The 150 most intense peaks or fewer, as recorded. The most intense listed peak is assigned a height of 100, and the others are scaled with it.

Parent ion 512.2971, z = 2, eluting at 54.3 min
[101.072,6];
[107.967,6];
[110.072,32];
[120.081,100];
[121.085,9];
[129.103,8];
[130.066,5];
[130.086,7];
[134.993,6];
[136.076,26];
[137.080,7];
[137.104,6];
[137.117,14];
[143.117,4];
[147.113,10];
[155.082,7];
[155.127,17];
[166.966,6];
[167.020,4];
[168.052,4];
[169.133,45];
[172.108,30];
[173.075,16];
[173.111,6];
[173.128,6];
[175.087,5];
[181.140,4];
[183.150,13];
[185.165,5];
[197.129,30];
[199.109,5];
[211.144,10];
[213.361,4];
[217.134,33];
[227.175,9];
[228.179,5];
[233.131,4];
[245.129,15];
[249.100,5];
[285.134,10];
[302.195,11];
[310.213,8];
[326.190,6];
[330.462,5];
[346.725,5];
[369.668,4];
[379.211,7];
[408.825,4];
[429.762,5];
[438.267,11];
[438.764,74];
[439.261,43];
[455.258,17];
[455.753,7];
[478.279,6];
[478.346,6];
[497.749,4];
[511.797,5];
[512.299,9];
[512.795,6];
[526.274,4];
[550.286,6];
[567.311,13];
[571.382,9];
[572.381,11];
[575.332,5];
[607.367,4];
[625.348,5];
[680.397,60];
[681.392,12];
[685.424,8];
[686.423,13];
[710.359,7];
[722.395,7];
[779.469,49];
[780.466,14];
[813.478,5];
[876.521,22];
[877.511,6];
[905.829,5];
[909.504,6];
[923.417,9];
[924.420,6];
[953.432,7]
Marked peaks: y1 (155.127), y2 (302.195), y3 (439.261), y4 (567.311), y5 (680.397), y6 (779.469), y7 (876.521), y7++ (438.764), b2 (245.129), b6 (722.395), y1-H2O (137.117), y4-NH3 (550.286), b3-H2O (326.190), a2 (217.134), p++ (512.299), PV-CO internal (169.133), PV internal (197.129), HF internal (285.134), PVI internal (310.213), IQH internal (379.211), VIQH internal (478.279), IQHF internal (526.274), PVIQH internal (575.332), imm(Q) (101.072), imm(H) (110.072), imm(F) (120.081), imm(F) isotope (121.085), y6 isotope (780.466)
Peptide candidates:
  FPVIQHFK[+8.0142] [very strong]
Calculated mass: 1022.5793 Da
Precursor mass error: +0.4 ppm
Share of listed intensity explained: 61%
Bond coverage: 7 of 7
Precursor neutral mass: 1022.580 Da
Order not fixed by the main ion series: none

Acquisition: The biological source of the sample is Homo sapiens. The sample: strain: SNU-1; material: cells; health: stomach cancer; fraction: fraction 7. The proteins had been digested by trypsin. Setup: Q Exactive, HCD.